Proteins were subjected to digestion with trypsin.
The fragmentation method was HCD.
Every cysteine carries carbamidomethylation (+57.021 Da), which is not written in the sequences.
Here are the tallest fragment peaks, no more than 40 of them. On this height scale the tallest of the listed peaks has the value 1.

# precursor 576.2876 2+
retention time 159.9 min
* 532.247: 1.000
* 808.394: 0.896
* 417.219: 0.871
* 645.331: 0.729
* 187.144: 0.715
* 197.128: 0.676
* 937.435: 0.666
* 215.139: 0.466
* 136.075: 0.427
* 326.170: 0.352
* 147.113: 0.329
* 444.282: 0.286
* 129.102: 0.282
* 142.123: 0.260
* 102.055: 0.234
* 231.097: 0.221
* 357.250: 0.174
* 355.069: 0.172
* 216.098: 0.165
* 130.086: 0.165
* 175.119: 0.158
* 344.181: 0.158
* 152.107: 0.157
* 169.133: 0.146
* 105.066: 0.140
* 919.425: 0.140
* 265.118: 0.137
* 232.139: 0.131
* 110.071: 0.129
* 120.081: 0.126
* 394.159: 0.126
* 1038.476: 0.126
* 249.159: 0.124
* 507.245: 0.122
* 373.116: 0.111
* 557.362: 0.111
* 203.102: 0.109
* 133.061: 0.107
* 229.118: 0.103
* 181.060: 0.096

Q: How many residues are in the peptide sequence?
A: Residues: 10.

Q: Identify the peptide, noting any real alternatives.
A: LTQ[Deamidated]YIDGQGR (prob. 99%)

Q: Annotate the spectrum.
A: 136.075 -> Imm-Y, 175.119 -> y(1), 187.144 -> a(2), 197.128 -> b(2)-H2O, 203.102 -> int TQ[Deamidated]-CO, 215.139 -> b(2), 229.118 -> int ID, 231.097 -> int TQ[Deamidated], 232.139 -> y(2), 326.170 -> b(3)-H2O, 344.181 -> b(3), 394.159 -> int TQ[Deamidated]Y, 417.219 -> y(4), 507.245 -> b(4), 532.247 -> y(5), 645.331 -> y(6), 808.394 -> y(7), 919.425 -> y(8)-H2O, 937.435 -> y(8), 1038.476 -> y(9)

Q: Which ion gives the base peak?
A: Assignment for m/z 532.247: y(5), i.e. the last 5 residues (DGQGR), charge 1+.

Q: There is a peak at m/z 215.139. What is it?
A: The m/z 215.139 peak is b(2), meaning the first 2 residues (LT), charge 1+.